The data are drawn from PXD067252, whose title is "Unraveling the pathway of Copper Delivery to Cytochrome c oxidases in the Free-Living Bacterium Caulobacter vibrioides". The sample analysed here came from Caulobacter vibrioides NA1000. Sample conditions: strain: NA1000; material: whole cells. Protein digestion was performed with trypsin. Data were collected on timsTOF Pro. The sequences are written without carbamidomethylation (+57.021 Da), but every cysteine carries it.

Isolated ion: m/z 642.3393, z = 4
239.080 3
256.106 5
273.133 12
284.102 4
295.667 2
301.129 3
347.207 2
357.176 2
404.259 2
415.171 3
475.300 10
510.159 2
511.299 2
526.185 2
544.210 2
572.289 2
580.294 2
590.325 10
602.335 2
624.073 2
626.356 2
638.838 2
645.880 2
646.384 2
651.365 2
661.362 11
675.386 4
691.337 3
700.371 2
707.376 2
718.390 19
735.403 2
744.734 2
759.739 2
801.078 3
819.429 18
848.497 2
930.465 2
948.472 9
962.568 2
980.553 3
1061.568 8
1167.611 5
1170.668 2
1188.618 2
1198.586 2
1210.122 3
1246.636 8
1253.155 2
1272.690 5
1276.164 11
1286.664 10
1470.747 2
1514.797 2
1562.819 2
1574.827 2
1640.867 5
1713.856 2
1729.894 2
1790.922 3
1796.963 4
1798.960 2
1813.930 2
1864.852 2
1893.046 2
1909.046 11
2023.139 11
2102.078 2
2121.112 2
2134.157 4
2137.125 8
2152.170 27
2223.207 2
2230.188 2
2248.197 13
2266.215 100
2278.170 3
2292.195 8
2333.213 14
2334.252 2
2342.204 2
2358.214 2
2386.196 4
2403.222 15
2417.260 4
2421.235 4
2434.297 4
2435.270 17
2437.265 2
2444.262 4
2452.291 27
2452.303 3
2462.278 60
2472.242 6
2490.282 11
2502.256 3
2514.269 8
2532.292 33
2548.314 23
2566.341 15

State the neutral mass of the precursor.
2565.328 Da, which is the difference m/z − 1.00728 multiplied by 4.

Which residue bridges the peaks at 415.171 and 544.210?
The residue matching the gap of 129.039 is glutamate (E), residue mass 129.043.

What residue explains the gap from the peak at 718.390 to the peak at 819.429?
The observed gap, 101.039, agrees with the residue mass of threonine (T), 101.048.

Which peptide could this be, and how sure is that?
#1 NWNELIRPEKPQIETGADATRK, 99%

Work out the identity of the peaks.
273.133 a2; 284.102 b2-NH3; 295.667 y5++; 301.129 b2; 357.176 int(NEL); 404.259 y3; 415.171 b3; 475.300 y4; 511.299 int(RPEK); 544.210 b4; 590.325 y5; 661.362 y6; 700.371 y7-H2O; 718.390 y7; 819.429 y8; 930.465 y9-H2O; 948.472 y9; 1061.568 y10; 1286.664 y12; 1640.867 y15; 1729.894 b14-H2O; 1796.963 y16; 2023.139 y18; 2134.157 y19-H2O; 2152.170 y19; 2248.197 y20-H2O; 2266.215 y20; 2403.222 b21-NH3; 2434.297 y21-H2O; 2435.270 y21-NH3; 2452.291 y21; 2566.341 p

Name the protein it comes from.
DNA-directed RNA polymerase subunit alpha (rpoA, B8H4F8), residues 5 to 26.